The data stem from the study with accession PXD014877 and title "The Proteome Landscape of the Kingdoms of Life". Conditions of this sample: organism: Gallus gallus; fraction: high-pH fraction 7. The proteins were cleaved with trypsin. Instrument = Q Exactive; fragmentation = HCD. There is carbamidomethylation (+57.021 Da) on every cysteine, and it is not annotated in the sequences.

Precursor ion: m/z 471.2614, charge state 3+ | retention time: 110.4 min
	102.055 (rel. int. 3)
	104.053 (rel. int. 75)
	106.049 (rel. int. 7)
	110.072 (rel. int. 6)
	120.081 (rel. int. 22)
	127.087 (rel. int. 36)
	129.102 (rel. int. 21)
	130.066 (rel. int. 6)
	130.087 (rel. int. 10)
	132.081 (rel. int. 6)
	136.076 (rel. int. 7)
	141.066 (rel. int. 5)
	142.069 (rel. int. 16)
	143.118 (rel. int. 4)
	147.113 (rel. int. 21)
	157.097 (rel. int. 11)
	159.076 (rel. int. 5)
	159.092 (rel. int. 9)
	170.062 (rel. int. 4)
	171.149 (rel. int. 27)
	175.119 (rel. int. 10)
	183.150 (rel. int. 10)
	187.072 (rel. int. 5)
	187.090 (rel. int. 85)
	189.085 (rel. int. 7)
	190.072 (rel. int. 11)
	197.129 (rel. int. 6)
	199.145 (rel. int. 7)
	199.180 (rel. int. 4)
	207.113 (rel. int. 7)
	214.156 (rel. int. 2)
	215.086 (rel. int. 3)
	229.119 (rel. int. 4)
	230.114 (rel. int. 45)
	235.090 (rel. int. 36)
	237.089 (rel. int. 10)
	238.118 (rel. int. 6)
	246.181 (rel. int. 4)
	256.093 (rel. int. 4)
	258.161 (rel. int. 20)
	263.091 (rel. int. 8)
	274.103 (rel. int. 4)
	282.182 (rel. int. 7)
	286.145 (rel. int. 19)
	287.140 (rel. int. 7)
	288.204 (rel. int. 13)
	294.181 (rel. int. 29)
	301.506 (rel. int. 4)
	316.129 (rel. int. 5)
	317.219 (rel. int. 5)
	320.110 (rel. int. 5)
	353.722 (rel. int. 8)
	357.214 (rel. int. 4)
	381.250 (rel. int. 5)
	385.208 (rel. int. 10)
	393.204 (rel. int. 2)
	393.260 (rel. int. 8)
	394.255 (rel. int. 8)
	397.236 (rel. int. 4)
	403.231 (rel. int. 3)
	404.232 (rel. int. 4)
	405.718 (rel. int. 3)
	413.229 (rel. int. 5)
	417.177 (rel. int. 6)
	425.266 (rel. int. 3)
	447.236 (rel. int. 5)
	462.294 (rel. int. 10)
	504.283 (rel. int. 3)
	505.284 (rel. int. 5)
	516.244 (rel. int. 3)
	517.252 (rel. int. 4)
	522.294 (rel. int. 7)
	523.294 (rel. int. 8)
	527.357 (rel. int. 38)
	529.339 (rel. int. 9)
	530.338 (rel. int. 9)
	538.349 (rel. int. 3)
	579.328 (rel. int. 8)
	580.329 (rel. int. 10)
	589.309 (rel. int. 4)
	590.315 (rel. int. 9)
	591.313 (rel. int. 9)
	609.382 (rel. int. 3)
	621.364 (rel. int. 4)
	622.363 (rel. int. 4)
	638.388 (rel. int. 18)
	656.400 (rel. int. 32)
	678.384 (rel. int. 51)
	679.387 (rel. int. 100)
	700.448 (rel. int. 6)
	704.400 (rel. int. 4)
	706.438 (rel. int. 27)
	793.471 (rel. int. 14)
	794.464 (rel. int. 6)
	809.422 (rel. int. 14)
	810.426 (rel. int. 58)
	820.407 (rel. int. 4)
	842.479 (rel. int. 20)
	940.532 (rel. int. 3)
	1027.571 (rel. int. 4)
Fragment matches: y1 +R 175.12, y2 +L 288.20, y3 +H 425.27, y4 +L 538.35, y5 +A 609.38, y6 +P 706.44, y6(2+) 353.72, y7 +S 793.47, y7(2+) 397.24, y8 +F 940.53, y9 +S 1027.57, b2 +VV 199.15, b4 +GE 385.21, y9-H2O(2+) 505.28, a2 171.15, a4 357.21, E immonium 102.06, H immonium 110.07, F immonium 120.08
Candidates, best first:
#1 VVGESFSPALHLR (confidence 90%)
Formula: C64H102N18O18
Monoisotopic mass: 1410.7619 Da
Error: +0.3 ppm
Intensity explained: 14%
Cleavages seen: 10 of 12
Source protein: Serine palmitoyltransferase 1 (SPTLC1, A0A8V0Y257)
Protein positions: 386-398
Precursor neutral mass: 1410.762 Da
Probable second peptide in the scan: MMGVEVFK/2 at m/z 470.73, with y1 147.11, b2 263.09, y2 294.18, b3 320.11, y4 522.29, y5 621.36, y6 678.38, y7 809.42